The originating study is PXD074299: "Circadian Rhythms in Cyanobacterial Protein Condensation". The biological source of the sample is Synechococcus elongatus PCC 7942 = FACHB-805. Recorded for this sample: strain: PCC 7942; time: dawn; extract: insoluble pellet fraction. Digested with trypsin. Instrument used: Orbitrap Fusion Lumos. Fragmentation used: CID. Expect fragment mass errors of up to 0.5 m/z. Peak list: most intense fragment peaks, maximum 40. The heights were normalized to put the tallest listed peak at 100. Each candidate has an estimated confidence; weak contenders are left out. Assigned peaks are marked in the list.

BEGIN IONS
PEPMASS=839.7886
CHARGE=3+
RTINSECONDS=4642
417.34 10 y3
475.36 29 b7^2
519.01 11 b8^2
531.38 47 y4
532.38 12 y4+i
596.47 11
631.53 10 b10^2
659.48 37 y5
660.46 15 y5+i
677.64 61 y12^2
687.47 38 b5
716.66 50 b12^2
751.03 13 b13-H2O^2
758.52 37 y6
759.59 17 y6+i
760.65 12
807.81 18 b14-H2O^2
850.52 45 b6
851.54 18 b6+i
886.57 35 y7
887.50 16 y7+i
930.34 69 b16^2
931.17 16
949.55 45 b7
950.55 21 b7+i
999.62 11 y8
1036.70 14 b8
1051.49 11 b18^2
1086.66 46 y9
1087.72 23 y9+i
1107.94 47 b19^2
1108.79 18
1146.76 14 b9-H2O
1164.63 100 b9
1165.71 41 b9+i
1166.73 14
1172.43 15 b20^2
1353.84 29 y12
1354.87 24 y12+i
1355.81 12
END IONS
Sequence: (+229.16)-AADSLYVSQPAVSLQVQNLER
Assignment confidence: near certain, 99%
Alternative assignments: none
Precursor mass error: +0.1 ppm
Explained intensity: 93%
Bond coverage: 15 of 20
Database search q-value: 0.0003
Order taken from the database: A1-L5, A11-V12